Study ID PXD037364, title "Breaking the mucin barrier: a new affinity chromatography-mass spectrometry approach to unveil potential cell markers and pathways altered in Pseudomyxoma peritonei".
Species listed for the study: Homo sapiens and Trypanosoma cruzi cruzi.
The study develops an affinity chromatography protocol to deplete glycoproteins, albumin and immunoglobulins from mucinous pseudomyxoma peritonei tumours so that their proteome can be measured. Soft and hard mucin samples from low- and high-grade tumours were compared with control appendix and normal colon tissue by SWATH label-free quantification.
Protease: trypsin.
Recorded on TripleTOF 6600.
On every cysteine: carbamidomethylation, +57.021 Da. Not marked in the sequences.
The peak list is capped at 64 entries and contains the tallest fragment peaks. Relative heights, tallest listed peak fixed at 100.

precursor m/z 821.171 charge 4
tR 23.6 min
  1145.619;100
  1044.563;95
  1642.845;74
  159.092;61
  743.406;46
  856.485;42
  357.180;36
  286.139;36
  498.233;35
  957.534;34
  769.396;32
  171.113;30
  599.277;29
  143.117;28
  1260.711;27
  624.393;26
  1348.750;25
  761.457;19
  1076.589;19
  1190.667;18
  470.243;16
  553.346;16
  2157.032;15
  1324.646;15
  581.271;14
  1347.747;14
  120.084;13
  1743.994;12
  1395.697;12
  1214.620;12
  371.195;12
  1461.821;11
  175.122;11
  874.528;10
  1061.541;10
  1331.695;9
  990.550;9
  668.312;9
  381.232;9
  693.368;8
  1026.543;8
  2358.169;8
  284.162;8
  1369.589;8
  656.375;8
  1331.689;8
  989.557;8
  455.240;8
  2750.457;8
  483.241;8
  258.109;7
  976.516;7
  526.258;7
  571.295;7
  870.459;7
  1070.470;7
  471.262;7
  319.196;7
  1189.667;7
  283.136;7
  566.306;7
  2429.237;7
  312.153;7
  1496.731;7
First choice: VADALTNAVAHVDDM(ox)PNALSALSDLHAHKLR
Posterior probability: 90%
Close rivals: none close
PTMs: oxidation on M15
Cleavages seen: 14 of 30
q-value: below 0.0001
Source protein: Hemoglobin subunit alpha (HBA1, P69905)
Protein positions: 63-93
What each peak is: 175.122 (y1), 553.346 (y4), 624.393 (y5), 761.457 (y6), 381.232 (y6++), 874.528 (y7), 989.557 (y8), 1076.589 (y9), 1189.667 (y10), 1260.711 (y11), 1347.747 (y12), 1061.541 (y30+++), 171.113 (b2), 286.139 (b3), 357.180 (b4), 668.312 (b7-NH3), 143.117 (a2), 258.109 (internal ADA), 371.195 (internal ADAL)